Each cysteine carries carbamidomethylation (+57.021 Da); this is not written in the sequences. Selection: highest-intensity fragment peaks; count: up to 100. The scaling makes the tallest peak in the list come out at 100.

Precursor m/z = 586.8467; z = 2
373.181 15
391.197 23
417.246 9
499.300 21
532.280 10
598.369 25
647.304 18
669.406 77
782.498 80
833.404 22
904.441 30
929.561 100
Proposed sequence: DKFIAVGLGPR (prob. 0.99)
Formula: C54H89N15O14
Precursor mass error: +6.4 ppm
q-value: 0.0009
Measured neutral mass: 1171.679 Da
Residues the ladder does not order: D1-K2, G7-R11
Peak annotations:
m/z 929.561: y9
m/z 782.498: y8
m/z 669.406: y7
m/z 598.369: y6
m/z 391.197: b3
m/z 499.300: y5

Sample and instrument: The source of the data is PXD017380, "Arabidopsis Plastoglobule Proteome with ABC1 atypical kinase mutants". Sample from Arabidopsis thaliana. Proteolysis was carried out with trypsin. Acquisition was done on Q Exactive.